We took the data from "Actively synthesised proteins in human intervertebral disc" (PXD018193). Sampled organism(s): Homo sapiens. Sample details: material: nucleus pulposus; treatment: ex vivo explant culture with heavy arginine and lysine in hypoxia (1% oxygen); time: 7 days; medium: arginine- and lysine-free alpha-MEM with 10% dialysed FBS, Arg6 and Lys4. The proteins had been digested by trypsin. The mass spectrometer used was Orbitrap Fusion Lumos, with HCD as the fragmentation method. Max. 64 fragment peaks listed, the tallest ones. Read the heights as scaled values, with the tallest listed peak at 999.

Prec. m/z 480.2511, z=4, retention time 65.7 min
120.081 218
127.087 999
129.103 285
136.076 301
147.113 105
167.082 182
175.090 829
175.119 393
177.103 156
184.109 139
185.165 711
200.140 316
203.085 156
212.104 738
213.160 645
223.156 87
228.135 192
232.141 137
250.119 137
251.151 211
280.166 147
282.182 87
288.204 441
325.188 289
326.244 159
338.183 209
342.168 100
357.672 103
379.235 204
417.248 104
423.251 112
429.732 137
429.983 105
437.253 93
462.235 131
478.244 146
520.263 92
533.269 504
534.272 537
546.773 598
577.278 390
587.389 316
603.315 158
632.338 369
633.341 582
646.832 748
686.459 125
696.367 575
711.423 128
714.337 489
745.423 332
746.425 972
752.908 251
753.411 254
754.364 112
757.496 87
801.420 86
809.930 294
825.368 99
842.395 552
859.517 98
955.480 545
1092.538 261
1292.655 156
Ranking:
  AMPNLVSLHLQHC(cam)Q(deam)IR 99%
PTMs: carbamidomethylation on C13 and deamidation on Q14; Chemical formula: C82H136N26O23S2; Calculated monoisotopic mass: 1916.9713 Da; Backbone bonds with an ion: 14 of 15; Protein match: Chondroadherin (CHAD, O15335); Location: 73-88; Observed mass: 1916.975 Da; Residues whose order the peaks leave open: A1-M2
Assigned peaks:
- a2, 175.090
- y1, 175.119
- b2, 203.085
- y2, 288.204
- int(PNL), 325.188
- int(SLH), 338.183
- y5^2+, 357.672
- y3, 417.248
- y14^4+, 429.732
- y14^4+ iso1, 429.983
- int(VSLH), 437.253
- y7^2+, 478.244
- y8^2+, 546.773
- y4, 577.278
- y9^2+, 603.315
- y10^2+, 646.832
- y11^2+, 696.367
- y5, 714.337
- y12^2+, 752.908
- y12^2+ iso1, 753.411
- y13-NH3^2+, 801.420
- y13^2+, 809.930
- y6-NH3, 825.368
- y6, 842.395
- y7, 955.480
- y8, 1092.538
- y10, 1292.655